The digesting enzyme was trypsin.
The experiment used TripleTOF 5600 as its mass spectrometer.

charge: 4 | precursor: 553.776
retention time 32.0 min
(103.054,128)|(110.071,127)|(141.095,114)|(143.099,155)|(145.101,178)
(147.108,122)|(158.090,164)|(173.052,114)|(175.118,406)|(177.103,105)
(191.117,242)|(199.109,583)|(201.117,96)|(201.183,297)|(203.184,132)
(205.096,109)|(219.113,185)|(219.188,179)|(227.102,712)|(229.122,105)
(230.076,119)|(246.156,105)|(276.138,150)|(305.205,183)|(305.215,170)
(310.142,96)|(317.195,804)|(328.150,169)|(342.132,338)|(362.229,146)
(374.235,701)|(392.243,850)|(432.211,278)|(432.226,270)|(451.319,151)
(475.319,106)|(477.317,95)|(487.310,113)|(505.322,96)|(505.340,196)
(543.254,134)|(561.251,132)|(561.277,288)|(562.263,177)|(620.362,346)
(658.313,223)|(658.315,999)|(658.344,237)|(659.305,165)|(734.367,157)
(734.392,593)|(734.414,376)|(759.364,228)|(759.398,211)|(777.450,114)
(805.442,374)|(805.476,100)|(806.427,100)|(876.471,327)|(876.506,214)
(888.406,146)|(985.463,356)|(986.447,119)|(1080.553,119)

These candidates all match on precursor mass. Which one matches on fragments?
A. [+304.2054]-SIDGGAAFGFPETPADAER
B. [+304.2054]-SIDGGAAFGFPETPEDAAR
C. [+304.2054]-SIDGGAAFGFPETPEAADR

Candidate B: [+304.2054]-SIDGGAAFGFPETPEDAAR.

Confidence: 99%
Fragment ions:
- 158.090: y1-NH3
- 175.118: y1
- 177.103: internal-FG-CO
- 191.117: internal-AF-CO
- 199.109: internal-TP
- 205.096: internal-FG
- 219.113: internal-AF
- 227.102: internal-PE
- 230.076: internal-DGG
- 246.156: y2
- 310.142: internal-PET-H2O
- 317.195: y3
- 328.150: internal-PET
- 342.132: internal-PED
- 392.243: b1
- 432.226: y4
- 487.310: b2-H2O
- 505.322: b2
- 543.254: y5-H2O
- 620.362: b3
- 658.315: y6
- 734.392: b5
- 759.364: y7
- 805.442: b6
- 876.471: b7
- 888.406: y8
- 985.463: y9
- 1080.553: b9